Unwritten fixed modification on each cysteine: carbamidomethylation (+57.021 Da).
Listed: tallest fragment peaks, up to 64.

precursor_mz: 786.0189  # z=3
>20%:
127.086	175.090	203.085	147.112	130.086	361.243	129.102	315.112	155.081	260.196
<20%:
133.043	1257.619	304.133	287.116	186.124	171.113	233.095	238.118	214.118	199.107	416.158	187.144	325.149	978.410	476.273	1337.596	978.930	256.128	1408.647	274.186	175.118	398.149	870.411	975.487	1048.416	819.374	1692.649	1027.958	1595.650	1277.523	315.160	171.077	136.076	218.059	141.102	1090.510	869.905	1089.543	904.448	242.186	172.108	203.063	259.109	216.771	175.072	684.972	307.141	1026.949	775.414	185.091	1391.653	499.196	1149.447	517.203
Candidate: AMTPGCTTQACGLRDEMDTLK, 99%
Monoisotopic mass: 2355.0327 Da
Bonds covered: 10 of 20
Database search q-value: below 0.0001
Protein match: thioredoxin-dependent peroxiredoxin (bcp, B4EY80)
Position in protein: 41-61
Observed mass: 2355.035 Da
Order not shown by the fragments: A1-M2, P4-C6, T8-Q9, C11-M17
Assignments: 127.086 (PG-CO internal), 129.102 (y1-H2O), 130.086 (y1-NH3), 133.043 (imm(C(cam))), 147.112 (y1), 155.081 (PG internal), 171.113 (GL internal), 175.090 (a2), 199.107 (TP internal), 203.085 (b2), 218.059 (GC internal), 233.095 (MT internal), 238.118 (TPG-H2O internal), 242.186 (y2-H2O), 256.128 (TPG internal), 260.196 (y2), 304.133 (b3), 315.112 (PGC internal), 361.243 (y3), 416.158 (TPGC internal), 476.273 (y4), 517.203 (PGCTT internal), 684.972 (y18+++), 819.374 (y14++), 869.905 (y15++), 870.411 (y15++ M+1), 1026.949 (y18++), 1337.596 (y11), 1408.647 (y12)

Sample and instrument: Species in the dataset: Candida albicans and Proteus mirabilis HI4320. Pellets were bead-beaten in SDS lysis buffer; supernatants were concentrated on C4 SPE. Proteins were reduced, alkylated, acetone-precipitated and digested with trypsin/LysC. Nano-LC on a 50 cm C18 column, positive ESI, Q Exactive HF data-dependent Top15 HCD, label-free. Sample details: strain: HI4320; medium: KBM cell culture medium; treatment: none (unconditioned medium); time: 5 h. Enzyme used for proteolysis: trypsin. Instrument used: Q Exactive HF.